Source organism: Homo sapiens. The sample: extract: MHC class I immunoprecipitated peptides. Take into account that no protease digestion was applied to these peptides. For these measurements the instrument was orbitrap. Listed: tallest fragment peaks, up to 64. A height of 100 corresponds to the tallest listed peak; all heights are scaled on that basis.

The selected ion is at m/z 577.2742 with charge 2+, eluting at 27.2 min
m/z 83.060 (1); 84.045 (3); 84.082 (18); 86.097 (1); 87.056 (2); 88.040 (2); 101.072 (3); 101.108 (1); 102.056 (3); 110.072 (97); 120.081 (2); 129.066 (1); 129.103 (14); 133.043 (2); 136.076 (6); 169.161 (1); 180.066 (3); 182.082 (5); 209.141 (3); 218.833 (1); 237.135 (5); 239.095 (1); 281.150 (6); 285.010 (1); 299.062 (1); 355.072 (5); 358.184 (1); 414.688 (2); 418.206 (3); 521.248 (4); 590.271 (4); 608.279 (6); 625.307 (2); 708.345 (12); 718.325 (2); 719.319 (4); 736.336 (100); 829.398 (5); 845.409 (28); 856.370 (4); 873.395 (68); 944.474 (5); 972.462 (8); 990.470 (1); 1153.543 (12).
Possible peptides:
#1 RSNYSQHVY - almost certain
Formula: C50H72N16O16
Share of listed intensity explained: 78%
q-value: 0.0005
Source protein: Zinc finger protein Rlf (RLF, Q13129)
Protein positions: 1458-1466
Order taken from the database: R1-N3
Annotation: 84.045: imm(Q-NH3), 87.056: imm(N), 101.072: imm(Q), 110.072: imm(H), 136.076: imm(Y), 182.082: y1, 209.141: HV-CO internal, 237.135: HV internal, 281.150: y2, 358.184: b3, 418.206: y3, 521.248: b4, 590.271: b5-H2O, 608.279: b5, 708.345: a6, 718.325: b6-H2O, 736.336: b6, 856.370: b7-NH3, 873.395: b7, 944.474: a8, 972.462: b8, 1153.543: parent